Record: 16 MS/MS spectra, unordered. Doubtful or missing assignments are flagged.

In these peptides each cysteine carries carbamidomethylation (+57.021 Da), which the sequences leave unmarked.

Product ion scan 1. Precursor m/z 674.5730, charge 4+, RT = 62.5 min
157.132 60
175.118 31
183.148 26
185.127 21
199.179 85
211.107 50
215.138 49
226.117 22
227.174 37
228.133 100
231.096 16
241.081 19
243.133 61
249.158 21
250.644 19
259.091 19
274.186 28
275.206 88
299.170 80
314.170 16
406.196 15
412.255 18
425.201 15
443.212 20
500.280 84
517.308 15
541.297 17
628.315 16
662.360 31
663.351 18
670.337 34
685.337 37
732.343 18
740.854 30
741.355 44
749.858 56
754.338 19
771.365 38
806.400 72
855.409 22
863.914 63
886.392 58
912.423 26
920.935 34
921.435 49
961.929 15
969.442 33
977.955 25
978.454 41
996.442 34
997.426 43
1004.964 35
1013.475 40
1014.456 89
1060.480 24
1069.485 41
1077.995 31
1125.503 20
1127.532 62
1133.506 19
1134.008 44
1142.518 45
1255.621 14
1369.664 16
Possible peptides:
1) VQALEEANNDLENKIQDW(diox)YDKK | likely
Neutral mass: 2694.263 Da
Peak assignments:
228.133  b2
1014.456  y7
275.206  y2
299.170  b3
806.400  y12 2+
863.914  y13 2+
1127.532  y8
243.133  int LE
157.132  int AL-CO
886.392  y6
749.858  y11 2+
211.107  b2-NH3
215.138  int LE-CO
921.435  y14 2+ M+1
1142.518  y18 2+
1134.008  y18-NH3 2+
741.355  y11-H2O 2+ M+1
997.426  y7-NH3
1069.485  y17-NH3 2+
978.454  y15 2+ M+1
1013.475  y16 2+
771.365  y5
685.337  y10 2+
1004.964  y16-NH3 2+
920.935  y14 2+
996.442  y7-H2O
670.337  b6
969.442  y15-NH3 2+
1077.995  y17 2+
740.854  y11-H2O 2+
912.423  y14-NH3 2+
977.955  y15 2+
855.409  b8
185.127  int AL
443.212  int ALEE
259.091  int EE
1133.506  y18-H2O 2+
754.338  y5-NH3
241.081  int EE-H2O
412.255  b4
541.297  b5
314.170  int ALE
1369.664  y10
628.315  y9 2+
231.096  int EE-CO
1255.621  y9

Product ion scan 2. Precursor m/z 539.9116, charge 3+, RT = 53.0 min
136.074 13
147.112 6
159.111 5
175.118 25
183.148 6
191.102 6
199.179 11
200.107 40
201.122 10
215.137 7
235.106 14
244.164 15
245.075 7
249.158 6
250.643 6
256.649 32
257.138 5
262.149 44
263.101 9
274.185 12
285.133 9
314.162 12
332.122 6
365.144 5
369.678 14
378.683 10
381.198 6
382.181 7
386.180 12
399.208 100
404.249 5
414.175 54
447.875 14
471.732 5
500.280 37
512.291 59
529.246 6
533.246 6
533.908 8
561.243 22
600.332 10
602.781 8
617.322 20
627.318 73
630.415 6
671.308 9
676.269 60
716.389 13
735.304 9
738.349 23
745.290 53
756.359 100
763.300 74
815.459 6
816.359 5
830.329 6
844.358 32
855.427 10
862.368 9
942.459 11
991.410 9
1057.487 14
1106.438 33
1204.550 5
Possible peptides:
1) (fo)-TFHFDSVEDIHSR | very likely
2) T(fo)FHFDSVEDIHSR | long shot
Too few site-determining ions to place the modification firmly.
Share of listed intensity explained: 83%
Bonds covered: 11 of 12
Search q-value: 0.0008
Neutral mass: 1616.713 Da
Peak assignments for the leading candidate:
756.359  y6
399.208  y3
763.300  b6
627.318  y5
676.269  b5
512.291  y4
414.175  b3
745.290  b6-H2O
262.149  y2
200.107  y3 2+
1106.438  b9
256.649  y4 2+
844.358  b7-H2O
175.118  y1
738.349  y6-H2O
561.243  b4
369.678  y6-H2O 2+
447.875  y11 3+
235.106  int FD-CO
1057.487  y9
386.180  a3
314.162  y5 2+
942.459  y8
855.427  y7
378.683  y6 2+
862.368  b7
285.133  int FH
671.308  y11 2+
991.410  b8
735.304  a6
263.101  int FD
533.908  precursor-H2O 3+
602.781  y10 2+
382.181  y3-NH3
245.075  int ED
533.246  a4
529.246  y9 2+
381.198  y3-H2O
191.102  y3-H2O 2+
257.138  int FH-CO
471.732  y8 2+
1204.550  y10

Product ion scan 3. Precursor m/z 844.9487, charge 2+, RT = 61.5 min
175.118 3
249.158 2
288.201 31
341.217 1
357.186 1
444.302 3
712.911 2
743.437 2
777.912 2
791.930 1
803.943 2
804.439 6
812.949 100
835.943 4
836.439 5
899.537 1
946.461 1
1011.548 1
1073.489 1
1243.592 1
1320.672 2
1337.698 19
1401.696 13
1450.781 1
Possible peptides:
1) RAEISM(ox)LEGAVLDIR | very likely
Share of listed intensity explained: 88%
Bonds covered: 4 of 14
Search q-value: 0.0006
Neutral mass: 1687.883 Da
Peak assignments:
812.949  precursor-CH4SO 2+
288.201  y2
1337.698  b13-CH4SO
1401.696  b13
836.439  precursor-NH3 2+
835.943  precursor-H2O 2+
175.118  y1
743.437  y7
341.217  int GAVL
357.186  b3
946.461  b8
1450.781  b14-CH4SO

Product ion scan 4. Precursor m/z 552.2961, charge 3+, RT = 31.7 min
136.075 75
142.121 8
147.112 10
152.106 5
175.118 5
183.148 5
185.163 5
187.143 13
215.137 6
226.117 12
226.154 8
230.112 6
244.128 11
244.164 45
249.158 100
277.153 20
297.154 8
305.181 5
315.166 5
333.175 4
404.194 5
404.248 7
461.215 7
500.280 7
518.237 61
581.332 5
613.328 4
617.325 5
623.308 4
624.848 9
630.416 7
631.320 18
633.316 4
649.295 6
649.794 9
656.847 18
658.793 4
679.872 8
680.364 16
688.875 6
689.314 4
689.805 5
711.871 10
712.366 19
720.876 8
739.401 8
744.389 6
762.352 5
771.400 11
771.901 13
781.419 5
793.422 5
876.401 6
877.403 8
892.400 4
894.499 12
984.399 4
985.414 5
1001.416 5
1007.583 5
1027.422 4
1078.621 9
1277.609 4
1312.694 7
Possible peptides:
1) LTQSM(diox)AIIRYIADK | long shot
Neutral mass: 1653.866 Da
Peak assignments:
136.075  imm Y
712.366  y12-NH3 2+
656.847  y11 2+
187.143  a2
771.901  y13 2+ M+1
771.400  y13 2+
244.128  y2-H2O
711.871  y12-H2O 2+
147.112  y1
720.876  y12 2+
1312.694  y11
215.137  b2
315.166  y3-H2O
613.328  y10 2+
333.175  y3

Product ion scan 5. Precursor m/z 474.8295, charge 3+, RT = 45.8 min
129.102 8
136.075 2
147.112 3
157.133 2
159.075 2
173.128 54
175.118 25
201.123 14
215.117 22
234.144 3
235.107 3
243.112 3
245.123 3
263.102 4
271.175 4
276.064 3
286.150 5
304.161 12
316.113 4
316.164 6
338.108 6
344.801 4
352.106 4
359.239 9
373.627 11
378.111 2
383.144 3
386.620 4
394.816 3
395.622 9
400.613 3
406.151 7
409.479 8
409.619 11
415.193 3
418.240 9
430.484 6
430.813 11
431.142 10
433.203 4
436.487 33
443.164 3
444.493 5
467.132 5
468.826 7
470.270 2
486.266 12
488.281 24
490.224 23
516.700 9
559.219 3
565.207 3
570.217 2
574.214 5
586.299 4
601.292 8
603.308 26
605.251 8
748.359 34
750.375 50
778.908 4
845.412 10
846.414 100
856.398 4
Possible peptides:
1) DCDFLEDGEER with a calcium ion in place of two protons (+37.947 Da) (unlocalised) | very likely
Neutral mass: 1421.467 Da
Peak assignments:
436.487  y10 3+
175.118  y1
490.224  y4
304.161  y2
516.700  y8 2+
605.251  y5
468.826  precursor-H2O 3+
574.214  y9 2+
286.150  y2-H2O
386.620  y6 2+
344.801  y8 3+
433.203  y3
415.193  y3-H2O
565.207  y9-H2O 2+
383.144  y9 3+
443.164  y7 2+
276.064  b2
378.111  y6-NH3 2+

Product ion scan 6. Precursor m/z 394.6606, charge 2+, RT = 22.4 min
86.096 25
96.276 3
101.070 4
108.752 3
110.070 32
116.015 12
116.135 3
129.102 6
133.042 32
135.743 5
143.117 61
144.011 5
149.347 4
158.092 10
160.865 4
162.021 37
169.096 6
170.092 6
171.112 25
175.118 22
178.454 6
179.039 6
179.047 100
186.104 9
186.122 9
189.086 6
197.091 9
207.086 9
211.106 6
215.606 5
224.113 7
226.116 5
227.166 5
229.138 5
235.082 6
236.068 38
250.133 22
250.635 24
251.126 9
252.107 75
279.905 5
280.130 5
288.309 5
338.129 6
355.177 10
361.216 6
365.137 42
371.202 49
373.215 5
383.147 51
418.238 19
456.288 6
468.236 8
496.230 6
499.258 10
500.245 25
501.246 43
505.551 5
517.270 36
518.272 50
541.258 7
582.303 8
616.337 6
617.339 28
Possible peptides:
1) HNMLGGC | very likely
Share of listed intensity explained: 38%
Bonds covered: 5 of 6
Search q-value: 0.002
Neutral mass: 787.307 Da
Peak assignments:
179.047  y1
252.107  b2
383.147  b3
365.137  b3-H2O
236.068  y2
110.070  imm H
133.042  imm C(cam)
86.096  imm L/I
468.236  a4
224.113  a2
235.082  b2-NH3
496.230  b4

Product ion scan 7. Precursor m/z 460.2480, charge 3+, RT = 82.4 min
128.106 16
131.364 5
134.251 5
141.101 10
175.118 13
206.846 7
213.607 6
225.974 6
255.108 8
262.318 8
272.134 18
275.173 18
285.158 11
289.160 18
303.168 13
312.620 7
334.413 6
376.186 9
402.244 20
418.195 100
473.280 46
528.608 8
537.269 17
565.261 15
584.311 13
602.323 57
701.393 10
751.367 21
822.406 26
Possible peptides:
1) (ac)-LFDFLVEAINR | very likely
Share of listed intensity explained: 76%
Bonds covered: 9 of 10
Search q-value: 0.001
Neutral mass: 1377.722 Da
Peak assignments:
418.195  b3
602.323  y5
473.280  y4
402.244  y3
289.160  y2
275.173  a2
272.134  y2-NH3
537.269  a4
128.106  a1
565.261  b4
584.311  y5-H2O
175.118  y1
303.168  b2
285.158  b2-H2O
701.393  y6
376.186  int DFL

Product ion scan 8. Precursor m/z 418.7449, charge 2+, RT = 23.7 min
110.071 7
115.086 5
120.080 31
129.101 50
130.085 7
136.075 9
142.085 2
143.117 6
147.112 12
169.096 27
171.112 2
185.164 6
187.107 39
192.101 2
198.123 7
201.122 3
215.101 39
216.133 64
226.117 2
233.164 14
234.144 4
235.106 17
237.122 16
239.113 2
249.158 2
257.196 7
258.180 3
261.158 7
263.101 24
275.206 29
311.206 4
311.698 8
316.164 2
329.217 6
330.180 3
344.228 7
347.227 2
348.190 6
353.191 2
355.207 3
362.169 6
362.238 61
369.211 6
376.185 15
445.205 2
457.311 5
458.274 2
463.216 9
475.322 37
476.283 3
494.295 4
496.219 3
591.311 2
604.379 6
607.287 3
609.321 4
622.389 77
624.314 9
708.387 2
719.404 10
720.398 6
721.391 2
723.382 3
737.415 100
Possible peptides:
1) VDKIFSK | likely
Neutral mass: 835.475 Da
Peak assignments:
737.415  y6
622.389  y5
216.133  y2-H2O
129.101  y1-H2O
187.107  a2
215.101  b2
120.080  imm F
235.106  int FS
233.164  int IF-CO
147.112  y1
719.404  y6-H2O
311.698  y5 2+
261.158  int IF
130.085  y1-NH3
348.190  int IFS
369.211  y6 2+
604.379  y5-H2O
494.295  y4
234.144  y2
476.283  y4-H2O
330.180  int IFS-H2O

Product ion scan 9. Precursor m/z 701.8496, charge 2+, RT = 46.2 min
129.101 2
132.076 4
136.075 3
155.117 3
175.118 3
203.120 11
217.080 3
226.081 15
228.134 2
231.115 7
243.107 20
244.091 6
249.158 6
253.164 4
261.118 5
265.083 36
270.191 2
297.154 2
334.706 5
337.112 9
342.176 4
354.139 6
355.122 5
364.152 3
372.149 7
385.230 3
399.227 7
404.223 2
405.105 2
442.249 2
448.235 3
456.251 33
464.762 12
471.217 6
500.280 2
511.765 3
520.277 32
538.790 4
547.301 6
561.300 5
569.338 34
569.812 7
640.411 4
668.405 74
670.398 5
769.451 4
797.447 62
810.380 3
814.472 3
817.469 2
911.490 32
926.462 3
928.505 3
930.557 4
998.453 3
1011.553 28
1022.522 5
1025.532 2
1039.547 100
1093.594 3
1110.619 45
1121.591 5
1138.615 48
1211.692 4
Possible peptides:
1) IRADIVENQVMD | near certain
Share of listed intensity explained: 85%
Bonds covered: 8 of 11
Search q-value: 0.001
Neutral mass: 1401.685 Da
Peak assignments:
1039.547  b9
668.405  b6
797.447  b7
1138.615  b10
1110.619  a10
265.083  y2
569.338  b5
456.251  b4
911.490  b8
520.277  b9 2+
1011.553  a9
243.107  int NQ
226.081  int EN-H2O
203.120  int VM-CO
399.227  b7 2+
569.812  b10 2+
372.149  int ENQ
231.115  int VM
244.091  int EN
354.139  int ENQ-H2O
471.217  int VENQ
1121.591  b10-NH3
1022.522  b9-NH3
561.300  b10-NH3 2+
334.706  b6 2+
640.411  a6
253.164  b2-NH3
769.451  a7
342.176  int NQV
511.765  b9-NH3 2+
364.152  y3
228.134  int QV
270.191  b2

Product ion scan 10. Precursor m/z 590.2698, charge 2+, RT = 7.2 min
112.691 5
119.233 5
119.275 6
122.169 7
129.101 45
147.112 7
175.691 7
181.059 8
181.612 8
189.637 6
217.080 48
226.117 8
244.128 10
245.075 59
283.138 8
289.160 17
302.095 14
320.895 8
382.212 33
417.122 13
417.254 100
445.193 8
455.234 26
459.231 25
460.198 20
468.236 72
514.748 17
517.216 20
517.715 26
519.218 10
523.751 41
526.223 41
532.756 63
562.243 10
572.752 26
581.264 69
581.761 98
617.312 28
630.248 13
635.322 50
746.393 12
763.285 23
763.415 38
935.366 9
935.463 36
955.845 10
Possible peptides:
1) DEGDKW(diox)RNK | very likely
Share of listed intensity explained: 79%
Bonds covered: 8 of 8
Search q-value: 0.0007
Neutral mass: 1178.525 Da
Peak assignments:
417.254  y3
581.761  precursor-NH3 2+
468.236  y7 2+
581.264  precursor-H2O 2+
532.756  y8 2+
245.075  b2
635.322  y4
217.080  a2
129.101  y1-H2O
523.751  y8-H2O 2+
763.415  y5
935.463  y7
382.212  y5 2+
617.312  y4-H2O
517.715  b8 2+ M+1
459.231  y7-H2O 2+
763.285  b6
460.198  b7 2+
517.216  b8 2+
302.095  b3
417.122  b4
746.393  y5-NH3
519.218  int GDKW(diox)
244.128  y2-NH3
147.112  y1

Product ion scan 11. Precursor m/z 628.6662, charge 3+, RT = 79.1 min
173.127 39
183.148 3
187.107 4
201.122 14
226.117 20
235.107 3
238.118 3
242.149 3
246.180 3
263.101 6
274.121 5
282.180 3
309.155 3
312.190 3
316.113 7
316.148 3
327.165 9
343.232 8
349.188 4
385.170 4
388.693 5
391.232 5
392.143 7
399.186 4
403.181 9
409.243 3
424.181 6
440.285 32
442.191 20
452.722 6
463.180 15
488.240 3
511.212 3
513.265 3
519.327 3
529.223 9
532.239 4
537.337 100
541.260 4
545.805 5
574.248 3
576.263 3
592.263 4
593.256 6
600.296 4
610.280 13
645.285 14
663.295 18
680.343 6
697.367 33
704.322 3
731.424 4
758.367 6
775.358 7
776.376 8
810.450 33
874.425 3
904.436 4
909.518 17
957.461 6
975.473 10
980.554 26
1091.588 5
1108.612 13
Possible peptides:
1) TVFDEAIQAVLCPPPVK | likely
Neutral mass: 1882.977 Da
Peak assignments:
537.337  y5
173.127  a2
697.367  y6
810.450  y7
440.285  y4
980.554  y9
663.295  b6
909.518  y8
463.180  int FDEA
201.122  b2
645.285  b6-H2O
1108.612  y10
975.473  b9
343.232  y3
776.376  b7
316.113  int DEA
392.143  int FDE
758.367  b7-H2O
263.101  int FD
680.343  y6-NH3
957.461  b9-H2O
1091.588  y10-NH3
391.232  int PPPV
274.121  int LC
592.263  b5
349.188  y6 2+
904.436  b8
242.149  int IQ
574.248  b5-H2O
235.107  int FD-CO
246.180  y2

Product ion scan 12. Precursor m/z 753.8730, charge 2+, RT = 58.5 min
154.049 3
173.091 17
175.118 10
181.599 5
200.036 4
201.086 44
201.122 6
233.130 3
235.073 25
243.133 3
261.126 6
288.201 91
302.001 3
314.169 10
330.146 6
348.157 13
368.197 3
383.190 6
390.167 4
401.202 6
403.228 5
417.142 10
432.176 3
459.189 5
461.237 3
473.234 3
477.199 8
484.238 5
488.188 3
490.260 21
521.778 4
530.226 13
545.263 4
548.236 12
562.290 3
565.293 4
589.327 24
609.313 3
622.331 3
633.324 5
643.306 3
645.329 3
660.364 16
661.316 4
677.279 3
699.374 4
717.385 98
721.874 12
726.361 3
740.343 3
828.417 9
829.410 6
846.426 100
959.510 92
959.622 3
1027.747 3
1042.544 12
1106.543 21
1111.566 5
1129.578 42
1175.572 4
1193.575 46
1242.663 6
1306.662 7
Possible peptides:
1) AEISM(ox)LEGAVSDIR | likely
Neutral mass: 1505.731 Da
Peak assignments:
846.426  y8
717.385  y7
959.510  y9
288.201  y2
1193.575  y11
201.086  b2
1129.578  y11-CH4SO
235.073  int SM(ox)
589.327  y5
490.260  y4
1106.543  y10
173.091  a2
660.364  y6
348.157  int ISM(ox)
530.226  b5-H2O
1042.544  y10-CH4SO
721.874  precursor-CH4SO 2+
548.236  b5
314.169  b3
175.118  y1
828.417  y8-H2O
477.199  int EISM(ox)
1306.662  y12
383.190  b4-H2O
330.146  int ISM(ox)-H2O
1242.663  y12-CH4SO
401.202  b4
201.122  int IS
261.126  int M(ox)L
403.228  y3
633.324  a6
484.238  b5-CH4SO
1175.572  y11-H2O
699.374  y7-H2O
390.167  int M(ox)LE
661.316  b6
545.263  y10-NH3 2+
243.133  int EI
643.306  b6-H2O
726.361  b7-CH4SO
233.130  int M(ox)L-CO
473.234  y4-NH3
461.237  int ISM(ox)L

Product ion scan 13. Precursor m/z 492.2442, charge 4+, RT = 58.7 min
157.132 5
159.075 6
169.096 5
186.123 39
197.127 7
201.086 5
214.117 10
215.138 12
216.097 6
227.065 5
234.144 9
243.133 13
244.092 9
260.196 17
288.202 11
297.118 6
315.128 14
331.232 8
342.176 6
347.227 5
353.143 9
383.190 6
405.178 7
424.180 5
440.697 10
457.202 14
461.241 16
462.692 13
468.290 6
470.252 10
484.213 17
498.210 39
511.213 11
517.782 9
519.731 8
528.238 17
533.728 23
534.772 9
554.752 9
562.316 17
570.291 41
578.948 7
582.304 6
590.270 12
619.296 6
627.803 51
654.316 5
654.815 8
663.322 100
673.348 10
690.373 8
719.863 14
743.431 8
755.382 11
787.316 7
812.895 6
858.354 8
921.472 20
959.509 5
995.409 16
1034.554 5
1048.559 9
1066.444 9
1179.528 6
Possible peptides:
1) NVQDAIADAEQ(deam)RGEHALK | very likely
Share of listed intensity explained: 53%
Bonds covered: 12 of 17
Neutral mass: 1964.948 Da
Peak assignments:
663.322  y12 2+
627.803  y11 2+
570.291  y10 2+
186.123  a2
260.196  y2
528.238  b5
461.241  y8-H2O 2+
457.202  b4
719.863  y13 2+
315.128  int QDA
511.213  b5-NH3
755.382  y14 2+
470.252  y8 2+
214.117  b2
244.092  int QD
534.772  y9 2+
331.232  y3
654.815  y12-NH3 2+
216.097  int QD-CO
468.290  y4
342.176  b3
812.895  y15 2+
619.296  y11-NH3 2+
654.316  y12-H2O 2+
201.086  int AE

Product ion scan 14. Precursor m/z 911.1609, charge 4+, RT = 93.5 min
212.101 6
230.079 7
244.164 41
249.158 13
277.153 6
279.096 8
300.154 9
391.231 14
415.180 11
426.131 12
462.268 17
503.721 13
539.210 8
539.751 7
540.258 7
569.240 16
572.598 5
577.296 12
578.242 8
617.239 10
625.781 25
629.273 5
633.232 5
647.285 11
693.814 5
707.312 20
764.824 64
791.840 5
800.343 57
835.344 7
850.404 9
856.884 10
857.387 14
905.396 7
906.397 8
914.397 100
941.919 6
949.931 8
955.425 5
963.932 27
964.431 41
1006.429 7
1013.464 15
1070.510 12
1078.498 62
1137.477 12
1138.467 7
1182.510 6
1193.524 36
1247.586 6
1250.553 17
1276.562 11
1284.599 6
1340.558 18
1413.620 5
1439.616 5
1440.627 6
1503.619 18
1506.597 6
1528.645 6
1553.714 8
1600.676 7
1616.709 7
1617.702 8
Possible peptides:
1) GDHVTHPDFMLYDALDVVLYM(ox)DPMCLDAFPK | near certain
Share of listed intensity explained: 86%
Bonds covered: 20 of 30
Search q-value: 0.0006
Neutral mass: 3640.614 Da
Peak assignments:
914.397  b16 2+
764.824  b13 2+
1078.498  y9
800.343  b14 2+
964.431  b17 2+ M+1
244.164  y2
1193.524  y10
963.932  b17 2+
625.781  b11 2+
707.312  b12 2+
1340.558  y11
1503.619  y12
1250.553  b11
462.268  y4
569.240  b10 2+
1013.464  b18 2+
391.231  y3
857.387  b15 2+ M+1
503.721  b9 2+
249.158  int LY-CO
577.296  y5
1137.477  b10
426.131  int YM(ox)D
415.180  int DALD
647.285  b6
1276.562  y11-CH4SO
617.239  int PMCLD
856.884  b15 2+
300.154  int DAL
850.404  y7
1617.702  y13 M+1
279.096  int YD
539.210  int LYM(ox)D
1006.429  b9
905.396  b16-H2O 2+
1616.709  y13
540.258  y9 2+ M+1
539.751  y9 2+
1440.627  y12-CH4SO M+1
277.153  int LY
1528.645  b13
1439.616  y12-CH4SO
1413.620  b12
629.273  b6-H2O

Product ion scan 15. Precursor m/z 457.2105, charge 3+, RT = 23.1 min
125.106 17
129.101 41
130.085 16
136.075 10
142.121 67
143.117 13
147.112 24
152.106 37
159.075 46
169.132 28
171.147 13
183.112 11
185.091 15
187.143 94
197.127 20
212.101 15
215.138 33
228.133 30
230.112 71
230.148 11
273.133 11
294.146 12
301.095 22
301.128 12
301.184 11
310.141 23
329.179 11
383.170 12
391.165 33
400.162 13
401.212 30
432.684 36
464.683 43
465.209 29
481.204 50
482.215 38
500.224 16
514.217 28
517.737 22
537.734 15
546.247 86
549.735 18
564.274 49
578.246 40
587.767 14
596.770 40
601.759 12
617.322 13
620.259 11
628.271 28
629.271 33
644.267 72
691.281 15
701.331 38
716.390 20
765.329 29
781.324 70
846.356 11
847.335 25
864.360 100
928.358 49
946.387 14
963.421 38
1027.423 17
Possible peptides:
1) LTGAVM(ox)HYGNM(diox)K | very likely
Share of listed intensity explained: 57%
Bonds covered: 9 of 11
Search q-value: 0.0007
Neutral mass: 1368.610 Da
Peak assignments:
864.360  y7-CH4SO
187.143  a2
546.247  y10-CH4SO 2+
644.267  y5
230.112  int TGA
781.324  y6
481.204  y4
928.358  y7
464.683  y7 2+
129.101  y1-H2O
578.246  y10 2+
482.215  y8-CH4SO 2+
432.684  y7-CH4SO 2+
391.165  y6 2+
215.138  b2
228.133  int GAV
514.217  y8 2+
147.112  y1
310.141  y2
517.737  y9-CH4SO 2+
197.127  b2-H2O
549.735  y9 2+
1027.423  y8
130.085  y1-NH3
212.101  int TGA-H2O
329.179  int TGAV
620.259  y11-NH3 2+
136.075  imm Y

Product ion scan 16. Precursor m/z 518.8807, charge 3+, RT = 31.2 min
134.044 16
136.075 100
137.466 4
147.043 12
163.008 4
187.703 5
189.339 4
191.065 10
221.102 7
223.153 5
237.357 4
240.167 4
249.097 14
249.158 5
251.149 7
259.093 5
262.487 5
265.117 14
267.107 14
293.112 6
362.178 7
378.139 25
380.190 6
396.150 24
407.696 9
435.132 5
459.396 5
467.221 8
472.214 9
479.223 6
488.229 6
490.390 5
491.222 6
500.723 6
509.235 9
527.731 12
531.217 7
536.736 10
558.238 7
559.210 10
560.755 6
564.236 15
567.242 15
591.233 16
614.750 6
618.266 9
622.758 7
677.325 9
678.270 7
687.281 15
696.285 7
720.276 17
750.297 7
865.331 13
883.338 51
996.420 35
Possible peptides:
1) YEEHLYERDEGD | near certain
Share of listed intensity explained: 75%
Bonds covered: 11 of 11
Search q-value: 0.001
Neutral mass: 1553.620 Da
Peak assignments:
136.075  imm Y
883.338  y7
996.420  y8
378.139  int EEH-H2O
396.150  int EEH
720.276  y6
591.233  y5
134.044  y1
687.281  y11-H2O 2+
567.242  y9 2+
564.236  int YERD
265.117  a2
249.097  int EH-H2O
267.107  int EH
865.331  y7-H2O
191.065  y2
559.210  b4
618.266  b9 2+
509.235  int EEHL
622.758  y10-H2O 2+
362.178  int EHL-H2O
531.217  a4
251.149  int HL
558.238  y9-H2O 2+
696.285  y11 2+
560.755  b8 2+
380.190  int EHL
293.112  b2
223.153  int HL-CO
435.132  y4
259.093  int EE

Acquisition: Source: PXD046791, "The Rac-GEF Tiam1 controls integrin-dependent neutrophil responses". In terms of species, the sample is from Mus musculus. Sample conditions: material: neutrophils; treatment: fMLP; bait GST-Rac1-G15A; extract: GST-Rac1-G15A pull-down, high-pH reversed-phase fractions. Digest: trypsin. Instrument and fragmentation method: Orbitrap Fusion Lumos, HCD.